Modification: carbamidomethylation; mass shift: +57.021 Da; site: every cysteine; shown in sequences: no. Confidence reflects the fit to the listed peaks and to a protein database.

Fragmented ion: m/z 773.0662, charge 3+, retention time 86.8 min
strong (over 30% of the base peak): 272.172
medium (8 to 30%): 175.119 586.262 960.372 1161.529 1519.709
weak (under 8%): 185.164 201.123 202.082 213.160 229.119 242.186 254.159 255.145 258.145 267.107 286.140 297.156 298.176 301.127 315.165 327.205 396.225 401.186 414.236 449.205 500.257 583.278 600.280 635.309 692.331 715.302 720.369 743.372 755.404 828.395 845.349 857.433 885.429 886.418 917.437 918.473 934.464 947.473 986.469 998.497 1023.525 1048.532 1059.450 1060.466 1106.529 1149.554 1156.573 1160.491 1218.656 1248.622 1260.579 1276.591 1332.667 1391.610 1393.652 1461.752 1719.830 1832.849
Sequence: IVNSLKDDYLGLEHYGLDPR
Assignment confidence: 0.99
Modifications: none | Molecular formula: C104H161N27O33 | Theoretical neutral mass: 2316.1750 Da | Mass error: +0.8 ppm | Intensity explained: 58% | Bonds covered: 10 of 19 | Precursor neutral mass: 2316.177 Da | Order not shown by the fragments: I1-V2, L5-Y9, G11-L12, Y15-D18
What each peak is:
y1 175.119
a2 185.164
int. SL 201.123
int. NS 202.082
b2 213.160
int. LD 229.119
int. LK 242.186
y2-H2O 254.159
y2-NH3 255.145
int. EH 267.107
y2 272.172
int. GLD 286.140
int. NSL-H2O 297.156
int. HY 301.127
int. NSL 315.165
b3 327.205
b4-H2O 396.225
b4 414.236
int. DYLG 449.205
y6 720.369
y7 857.433
y8 986.469
b18^2 1023.525
b9 1048.532
y10 1156.573

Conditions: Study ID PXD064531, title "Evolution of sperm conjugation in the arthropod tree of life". Sample details: organism: Cuerna striata; material: spermatostyles (pooled from several males); extract: SDS-PAGE gel slice, in-gel tryptic digest; fraction: gel slice 2. The digest was prepared with trypsin. Note that the instrument was Orbitrap Fusion Lumos.